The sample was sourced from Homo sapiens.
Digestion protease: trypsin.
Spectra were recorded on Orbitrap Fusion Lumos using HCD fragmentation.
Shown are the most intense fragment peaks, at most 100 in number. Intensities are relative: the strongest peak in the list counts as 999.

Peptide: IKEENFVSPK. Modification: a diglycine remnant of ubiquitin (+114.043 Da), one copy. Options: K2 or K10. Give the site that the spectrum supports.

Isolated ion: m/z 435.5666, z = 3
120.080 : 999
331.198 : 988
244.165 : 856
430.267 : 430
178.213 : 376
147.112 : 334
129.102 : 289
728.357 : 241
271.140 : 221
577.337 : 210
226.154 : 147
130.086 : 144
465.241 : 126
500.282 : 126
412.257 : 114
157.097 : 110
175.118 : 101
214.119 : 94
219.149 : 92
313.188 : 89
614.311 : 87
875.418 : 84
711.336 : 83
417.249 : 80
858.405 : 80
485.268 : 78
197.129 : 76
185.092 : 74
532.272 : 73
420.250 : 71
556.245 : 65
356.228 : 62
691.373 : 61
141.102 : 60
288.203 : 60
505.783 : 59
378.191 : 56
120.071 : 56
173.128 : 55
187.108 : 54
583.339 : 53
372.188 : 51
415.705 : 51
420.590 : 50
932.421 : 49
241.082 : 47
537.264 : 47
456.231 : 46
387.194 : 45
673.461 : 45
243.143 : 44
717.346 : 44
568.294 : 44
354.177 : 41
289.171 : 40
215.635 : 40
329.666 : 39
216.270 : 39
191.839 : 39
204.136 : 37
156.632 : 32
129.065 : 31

Localization to K2 is in line with y2 at 244.165, y3 at 331.198 and y4 at 430.267; localization to K10 is not. The modified site is K2, giving IK(gg)EENFVSPK.

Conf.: confident, 99%
Fragment annotation: 120.080 -> F immonium, 331.198 -> y3, 244.165 -> y2, 430.267 -> y4, 147.112 -> y1, 129.102 -> y1-H2O, 728.357 -> b5, 577.337 -> y5, 226.154 -> y2-H2O, 130.086 -> y1-NH3, 412.257 -> y4-H2O, 157.097 -> y3-H2O^2, 313.188 -> y3-H2O, 614.311 -> b4, 875.418 -> b6, 711.336 -> b5-NH3, 858.405 -> b6-NH3, 485.268 -> b3, 185.092 -> internal SP, 356.228 -> b2, 691.373 -> y6, 187.108 -> internal VS, 372.188 -> internal K(gg)E, 932.421 -> y8-NH3, 243.143 -> b3^2, 354.177 -> internal K(gg)E-H2O, 289.171 -> y5^2, 215.635 -> y4^2